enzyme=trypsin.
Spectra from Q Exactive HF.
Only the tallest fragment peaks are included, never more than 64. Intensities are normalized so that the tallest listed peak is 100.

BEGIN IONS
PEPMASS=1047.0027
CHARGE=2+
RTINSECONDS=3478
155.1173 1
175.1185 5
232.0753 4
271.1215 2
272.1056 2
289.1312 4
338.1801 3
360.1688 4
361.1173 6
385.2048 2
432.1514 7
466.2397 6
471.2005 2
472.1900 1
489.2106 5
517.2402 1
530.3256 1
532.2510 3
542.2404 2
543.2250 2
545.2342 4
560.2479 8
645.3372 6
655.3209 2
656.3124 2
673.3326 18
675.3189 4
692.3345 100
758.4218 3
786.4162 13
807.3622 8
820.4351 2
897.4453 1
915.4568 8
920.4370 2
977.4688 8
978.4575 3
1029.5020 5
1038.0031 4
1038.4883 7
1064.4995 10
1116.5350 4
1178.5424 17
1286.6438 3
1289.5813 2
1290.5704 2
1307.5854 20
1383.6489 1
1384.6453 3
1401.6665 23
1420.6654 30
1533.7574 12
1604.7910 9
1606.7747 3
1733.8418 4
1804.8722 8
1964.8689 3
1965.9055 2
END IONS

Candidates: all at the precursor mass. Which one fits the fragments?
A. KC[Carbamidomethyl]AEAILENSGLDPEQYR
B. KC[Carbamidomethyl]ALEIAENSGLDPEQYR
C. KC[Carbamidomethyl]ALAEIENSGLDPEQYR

Answer: A, KC[Carbamidomethyl]AEAILENSGLDPEQYR. Count the b and y ions that match: 26 for A, 21 for B and 23 for C.

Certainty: almost certain, 99%
Fragment ions:
175.1185 → y1
232.0753 → int. C[Carbamidomethyl]A
271.1215 → b2-H2O
272.1056 → b2-NH3
289.1312 → b2
338.1801 → y2
360.1688 → b3
361.1173 → int. C[Carbamidomethyl]AE
385.2048 → int. AEAI
432.1514 → int. C[Carbamidomethyl]AEA
466.2397 → y3
471.2005 → b4-H2O
472.1900 → b4-NH3
489.2106 → b4
532.2510 → a5
542.2404 → b5-H2O
543.2250 → b5-NH3
560.2479 → b5
645.3372 → a6
655.3209 → b6-H2O
656.3124 → b6-NH3
673.3326 → b6
692.3345 → y5
758.4218 → a7
786.4162 → b7
807.3622 → y6
897.4453 → b8-H2O
915.4568 → b8
920.4370 → y7
977.4688 → y8
1029.5020 → b9
1038.0031 → p-H2O^2
1038.4883 → p-NH3^2
1064.4995 → y9
1116.5350 → b10
1178.5424 → y10
1286.6438 → b12
1289.5813 → y11-H2O
1290.5704 → y11-NH3
1307.5854 → y11
1383.6489 → b13-H2O
1384.6453 → b13-NH3
1401.6665 → b13
1420.6654 → y12
1533.7574 → y13
1604.7910 → y14
1733.8418 → y15
1804.8722 → y16